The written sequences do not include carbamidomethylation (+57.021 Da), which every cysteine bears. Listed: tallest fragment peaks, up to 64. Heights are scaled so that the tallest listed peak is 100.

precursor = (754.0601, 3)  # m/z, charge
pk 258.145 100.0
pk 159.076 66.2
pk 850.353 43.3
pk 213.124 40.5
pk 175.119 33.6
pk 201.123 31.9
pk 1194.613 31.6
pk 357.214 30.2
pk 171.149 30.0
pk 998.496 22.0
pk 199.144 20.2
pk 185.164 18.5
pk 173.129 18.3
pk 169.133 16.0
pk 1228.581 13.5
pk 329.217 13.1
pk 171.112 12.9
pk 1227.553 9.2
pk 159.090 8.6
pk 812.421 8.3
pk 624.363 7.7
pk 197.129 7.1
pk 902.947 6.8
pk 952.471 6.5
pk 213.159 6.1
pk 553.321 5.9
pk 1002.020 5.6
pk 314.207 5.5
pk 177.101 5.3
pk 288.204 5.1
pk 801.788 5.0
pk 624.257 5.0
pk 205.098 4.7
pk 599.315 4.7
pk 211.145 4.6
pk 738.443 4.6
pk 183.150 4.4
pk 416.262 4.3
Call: SAVVVDAEDRFTTMLAHQLR picked at isotope +1
How sure: strong, 90%
Close rivals: n/a
Mods: none | Elemental formula: C97H159N29O31S | Backbone bonds with an ion: 8 of 19 | Residues the ladder does not order: S1-A2, V5-L15
Fragment ions: 159.076 b2, 175.119 y1, 258.145 b3, 288.204 y2, 329.217 a4, 357.214 b4, 416.262 y3, 553.321 y4, 624.363 y5

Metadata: The sample was obtained from Microbacterium sp. Experimental condition: strain: HG3. Proteins were subjected to digestion with trypsin. Recorded on Q Exactive HF.